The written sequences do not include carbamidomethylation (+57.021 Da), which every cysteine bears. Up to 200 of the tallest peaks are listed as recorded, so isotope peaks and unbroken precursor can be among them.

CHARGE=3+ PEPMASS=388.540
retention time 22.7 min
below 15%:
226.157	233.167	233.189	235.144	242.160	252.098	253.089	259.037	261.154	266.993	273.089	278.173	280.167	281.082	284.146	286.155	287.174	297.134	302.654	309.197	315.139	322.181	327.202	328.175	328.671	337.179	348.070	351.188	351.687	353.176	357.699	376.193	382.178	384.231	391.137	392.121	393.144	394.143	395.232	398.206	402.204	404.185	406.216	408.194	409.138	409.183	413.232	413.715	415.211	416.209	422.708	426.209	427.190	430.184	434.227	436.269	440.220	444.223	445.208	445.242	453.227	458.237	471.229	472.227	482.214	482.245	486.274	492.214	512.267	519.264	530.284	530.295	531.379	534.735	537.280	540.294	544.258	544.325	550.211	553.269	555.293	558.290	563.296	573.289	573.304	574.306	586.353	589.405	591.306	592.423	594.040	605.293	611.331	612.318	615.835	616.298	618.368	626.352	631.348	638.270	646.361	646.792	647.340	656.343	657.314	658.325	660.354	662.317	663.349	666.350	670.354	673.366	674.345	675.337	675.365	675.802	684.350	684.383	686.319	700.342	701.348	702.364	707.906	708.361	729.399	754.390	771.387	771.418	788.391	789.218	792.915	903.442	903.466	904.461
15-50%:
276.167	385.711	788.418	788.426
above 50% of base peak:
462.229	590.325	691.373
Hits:
- LFDPTKGETR [0.99]
Formula: C51H82N14O17
Matched intensity: 41%
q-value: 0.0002
Order not shown by the fragments: L1-F2, G7-E8, T9-R10
Matched peaks: a2 at 233.167 | y2 at 276.167 | internal TKG at 287.174 | internal PTK at 327.202 | y7-H2O++ at 385.711 | y4-H2O at 444.223 | y4-NH3 at 445.208 | y4 at 462.229 | y5-NH3 at 573.304 | y5 at 590.325 | y6-H2O at 673.366 | y6-NH3 at 674.345 | y6 at 691.373 | y7 at 788.426 | y8 at 903.442

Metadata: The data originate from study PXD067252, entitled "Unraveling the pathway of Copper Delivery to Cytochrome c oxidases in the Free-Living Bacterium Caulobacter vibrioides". Organism of origin: Caulobacter vibrioides NA1000. Recorded for this sample: strain: NA1000; material: whole cells. Proteins were digested with trypsin. MS instrument: timsTOF Pro.